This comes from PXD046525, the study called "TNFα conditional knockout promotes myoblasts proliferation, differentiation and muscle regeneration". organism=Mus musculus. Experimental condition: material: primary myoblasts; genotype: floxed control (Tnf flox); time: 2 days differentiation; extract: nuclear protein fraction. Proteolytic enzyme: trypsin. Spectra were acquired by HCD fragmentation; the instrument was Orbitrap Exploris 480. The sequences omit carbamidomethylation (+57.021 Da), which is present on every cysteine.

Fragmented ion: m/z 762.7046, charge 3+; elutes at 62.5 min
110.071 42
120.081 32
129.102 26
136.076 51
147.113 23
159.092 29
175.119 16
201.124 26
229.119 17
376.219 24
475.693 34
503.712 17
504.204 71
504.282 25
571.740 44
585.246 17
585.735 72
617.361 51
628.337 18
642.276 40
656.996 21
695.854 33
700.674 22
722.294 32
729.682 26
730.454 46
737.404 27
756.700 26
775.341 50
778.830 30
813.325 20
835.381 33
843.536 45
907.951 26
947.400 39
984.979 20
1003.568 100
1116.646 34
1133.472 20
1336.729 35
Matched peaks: y1 = 147.113; y4 = 376.219; y5 = 504.282; y6 = 617.361; y7 = 730.454; y8 = 843.536; y9 = 1003.568; y10 = 1116.646; y12 = 1336.729; y13^2 = 737.404; y17^2 = 984.979; y17^3 = 656.996; y18^3 = 700.674; y19^3 = 729.682; b7 = 813.325; b8^2 = 475.693; b9^2 = 504.204; b10^2 = 585.735; b11^2 = 642.276; b12^2 = 722.294; b13^2 = 778.830; b14^2 = 835.381; y1-H2O = 129.102; y16-NH3^2 = 907.951; parent-H2O^3 = 756.700; imm H = 110.071; imm Y = 136.076
Peptide: VSMHQDN[Deamidated]HGYICLLIQGATK (prob. 0.90)
Precursor mass error: -0.6 ppm
Share of listed intensity explained: 74%
Backbone bonds with an ion: 14 of 19
Measured neutral mass: 2285.092 Da